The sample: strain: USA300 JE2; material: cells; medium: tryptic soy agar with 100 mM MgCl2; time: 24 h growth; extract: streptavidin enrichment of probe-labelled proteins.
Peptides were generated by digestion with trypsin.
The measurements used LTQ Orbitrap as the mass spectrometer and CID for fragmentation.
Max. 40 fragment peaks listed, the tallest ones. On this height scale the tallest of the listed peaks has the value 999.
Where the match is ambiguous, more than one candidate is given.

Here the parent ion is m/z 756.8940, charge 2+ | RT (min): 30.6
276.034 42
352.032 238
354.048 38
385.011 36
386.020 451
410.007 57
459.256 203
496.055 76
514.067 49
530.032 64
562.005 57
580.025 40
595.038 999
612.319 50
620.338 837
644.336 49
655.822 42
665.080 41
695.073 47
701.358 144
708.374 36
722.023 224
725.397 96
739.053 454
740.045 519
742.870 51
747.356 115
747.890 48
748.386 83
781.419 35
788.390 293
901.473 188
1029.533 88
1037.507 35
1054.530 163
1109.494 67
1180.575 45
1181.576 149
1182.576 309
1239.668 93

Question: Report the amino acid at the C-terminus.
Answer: K, that is, lysine.

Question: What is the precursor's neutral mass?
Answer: 1511.773 Da [(m/z − 1.00728) × 2].

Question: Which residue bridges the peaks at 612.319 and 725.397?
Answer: Peak-to-peak difference 113.078; matches leucine or isoleucine (L/I), residue mass 113.084.

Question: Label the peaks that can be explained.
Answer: y_4 = 459.256, b_5 = 612.319, y_12++ = 620.338, y_6 = 644.336, y_7 = 701.358, b_6-NH3 = 708.374, b_6 = 725.397, precursor-H2O++ = 747.890, precursor-NH3++ = 748.386, y_8 = 788.390, y_9 = 901.473, y_10 = 1029.533, b_10-NH3 = 1037.507, b_10 = 1054.530, y_12 = 1239.668

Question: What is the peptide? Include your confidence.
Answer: WSPLQISGGQPQSK - 0.99

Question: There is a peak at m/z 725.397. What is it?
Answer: Identity of m/z 725.397: b_6 - the first 6 residues (WSPLQI), charge 1+.